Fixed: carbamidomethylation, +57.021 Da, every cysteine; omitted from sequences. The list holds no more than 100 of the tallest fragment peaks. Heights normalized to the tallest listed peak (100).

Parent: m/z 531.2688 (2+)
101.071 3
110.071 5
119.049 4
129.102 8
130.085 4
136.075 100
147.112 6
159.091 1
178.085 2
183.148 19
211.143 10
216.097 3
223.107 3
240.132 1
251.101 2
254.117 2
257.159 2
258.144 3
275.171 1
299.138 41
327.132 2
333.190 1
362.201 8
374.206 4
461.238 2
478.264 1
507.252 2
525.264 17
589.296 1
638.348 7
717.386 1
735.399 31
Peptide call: YYPLYSQK, 0.50; YYPIYSQK, 0.50
Marked peaks (first sequence):
- imm(Y), 136.075
- a2, 299.138
- y6, 735.399
- int PL-CO, 183.148
- y4, 525.264
- int PL, 211.143
- y3, 362.201
- y1-H2O, 129.102
- y5, 638.348
- y1, 147.112
- int YPL, 374.206
- y1-NH3, 130.085
- imm(Q), 101.071
- y2-NH3, 258.144
- int YS-CO, 223.107
- int SQ, 216.097
- int PLYS, 461.238
- y2-H2O, 257.159
- b2, 327.132
- y4-H2O, 507.252
- int YS, 251.101
- y2, 275.171
- y6-H2O, 717.386
- int PLYSQ, 589.296

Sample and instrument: The protease here was trypsin. Instrument of acquisition: Q Exactive. Fragments with a clear isotope pattern were recalculated as singly charged ions.